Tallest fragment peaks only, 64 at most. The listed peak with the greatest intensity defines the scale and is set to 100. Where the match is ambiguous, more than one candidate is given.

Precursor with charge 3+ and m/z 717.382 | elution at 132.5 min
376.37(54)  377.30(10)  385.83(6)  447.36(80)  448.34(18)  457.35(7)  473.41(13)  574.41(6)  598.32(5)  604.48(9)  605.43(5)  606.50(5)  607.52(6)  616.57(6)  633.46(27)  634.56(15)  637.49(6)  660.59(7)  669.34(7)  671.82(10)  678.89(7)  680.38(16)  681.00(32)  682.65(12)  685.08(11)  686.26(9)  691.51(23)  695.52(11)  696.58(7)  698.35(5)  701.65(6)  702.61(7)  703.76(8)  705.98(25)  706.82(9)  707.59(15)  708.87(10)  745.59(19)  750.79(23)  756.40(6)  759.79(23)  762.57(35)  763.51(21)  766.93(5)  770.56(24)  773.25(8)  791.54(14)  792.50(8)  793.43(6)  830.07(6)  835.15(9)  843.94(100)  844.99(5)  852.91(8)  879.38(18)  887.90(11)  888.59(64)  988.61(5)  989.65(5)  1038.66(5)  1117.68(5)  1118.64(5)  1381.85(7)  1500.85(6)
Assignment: [TMT6plex]-NIFGTPEENQASWAK[TMT6plex] (near certain)
Modified residues: a TMT 6/10/11-plex tag on the N-terminus and a TMT 6/10/11-plex tag on K15
Formula: C91[13C]8H150N22[15N]2O29
Calculated mass: 2149.1210 Da
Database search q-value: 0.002
Taxon: Homo sapiens
Precursor neutral mass: 2149.124 Da
Peptide ends: one end was not made by the enzyme
Labelled peaks: y1+ 376.37, y2+ 447.36, y3+ 633.46, y5+ 791.54, y11++ 745.59, b2+ 457.35, b3+ 604.48, b5+ 762.57, b7+ 988.61, b8+ 1117.68, b10++ 680.38, b12++ 759.79, b14++ 887.90, y9-H2O++ 637.49, b9-H2O++ 607.52, b12-NH3+ 1500.85, y1+ isotope 377.30, y2+ isotope 448.34, y3+ isotope 634.56, b5+ isotope 763.51, y5+ isotope 792.50

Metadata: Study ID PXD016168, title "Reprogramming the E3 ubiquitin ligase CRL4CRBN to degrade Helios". Organism(s): Homo sapiens. Experimental condition: run type: fraction series; strain: Jurkat; material: cells; health: T-cell acute lymphoblastic leukemia cell line; time: 4 hours; tmt channels: vehicle (DMSO) x3, ALV1 1 µM, ALV2 1 µM; fraction: 17. Cleaved with trypsin. These are CID spectra acquired on Orbitrap Fusion Lumos. Fragment m/z values are accurate only to about 0.5.